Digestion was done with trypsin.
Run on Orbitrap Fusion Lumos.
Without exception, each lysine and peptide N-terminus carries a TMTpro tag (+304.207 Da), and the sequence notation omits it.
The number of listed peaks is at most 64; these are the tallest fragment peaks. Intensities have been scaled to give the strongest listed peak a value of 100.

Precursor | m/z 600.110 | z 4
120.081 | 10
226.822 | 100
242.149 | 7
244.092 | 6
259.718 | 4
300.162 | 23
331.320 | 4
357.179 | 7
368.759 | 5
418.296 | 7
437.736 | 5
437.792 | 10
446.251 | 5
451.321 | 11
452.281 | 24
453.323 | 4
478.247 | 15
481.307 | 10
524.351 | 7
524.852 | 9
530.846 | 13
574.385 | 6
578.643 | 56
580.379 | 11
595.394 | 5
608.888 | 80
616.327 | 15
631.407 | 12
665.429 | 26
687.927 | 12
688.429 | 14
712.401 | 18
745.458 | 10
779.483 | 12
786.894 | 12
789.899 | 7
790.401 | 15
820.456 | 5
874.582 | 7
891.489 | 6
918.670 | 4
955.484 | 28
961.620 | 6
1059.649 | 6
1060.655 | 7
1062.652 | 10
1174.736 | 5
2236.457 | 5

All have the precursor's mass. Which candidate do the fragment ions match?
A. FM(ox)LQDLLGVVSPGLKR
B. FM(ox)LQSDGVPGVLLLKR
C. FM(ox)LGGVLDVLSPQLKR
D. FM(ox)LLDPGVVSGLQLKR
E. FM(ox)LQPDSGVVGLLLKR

Answer: A
Matching b and y ions: 12 for A, 3 for B, 2 for C, 2 for D and 3 for E.

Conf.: 99%
Assignments: y5 = 874.582 | y5^2 = 437.792 | y6 = 961.620 | y6^2 = 481.307 | y7^2 = 530.846 | y8^2 = 580.379 | y9^2 = 608.888 | y10^2 = 665.429 | y12^2 = 779.483 | b1 = 452.281 | b3 = 712.401 | b5 = 955.484 | b5-CH4SO = 891.489 | int(LQD) = 357.179 | immonium F = 120.081